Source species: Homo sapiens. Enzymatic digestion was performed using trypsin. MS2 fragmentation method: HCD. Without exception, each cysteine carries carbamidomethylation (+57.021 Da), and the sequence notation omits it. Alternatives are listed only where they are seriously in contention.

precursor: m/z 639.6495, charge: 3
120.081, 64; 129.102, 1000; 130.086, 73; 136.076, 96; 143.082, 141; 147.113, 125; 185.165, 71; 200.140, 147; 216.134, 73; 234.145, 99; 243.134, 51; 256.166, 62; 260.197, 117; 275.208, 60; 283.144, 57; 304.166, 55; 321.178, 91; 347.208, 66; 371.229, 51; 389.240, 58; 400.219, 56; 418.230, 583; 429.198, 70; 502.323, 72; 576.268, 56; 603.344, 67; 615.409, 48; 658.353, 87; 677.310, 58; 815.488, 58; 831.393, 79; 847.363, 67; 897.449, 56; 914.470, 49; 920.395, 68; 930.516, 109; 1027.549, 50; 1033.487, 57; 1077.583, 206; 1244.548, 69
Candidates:
1. (+43.01)-VLSKEFHLNESGDPSSK, 0.99
PTMs: carbamylation on the N-terminus
Molecular formula: C82H129N23O30
Calculated monoisotopic mass: 1915.9276 Da
Precursor mass error: -0.5 ppm
Matched intensity: 58%
Source protein: Protein SET (SET, Q01105)
Residues: 151-167
Stretches of unproven order: S3-H7, N9-E10, S11-D13
Assigned peaks: 129.102 y1-H2O; 418.230 y4; 143.082 b1; 147.113 y1; 234.145 y2; 321.178 y3; 831.393 y15++; 216.134 y2-H2O; 130.086 y1-NH3; 920.395 y9; 120.081 Imm-F; 256.166 b2; 677.310 y7; 1033.487 y10; 400.219 y4-H2O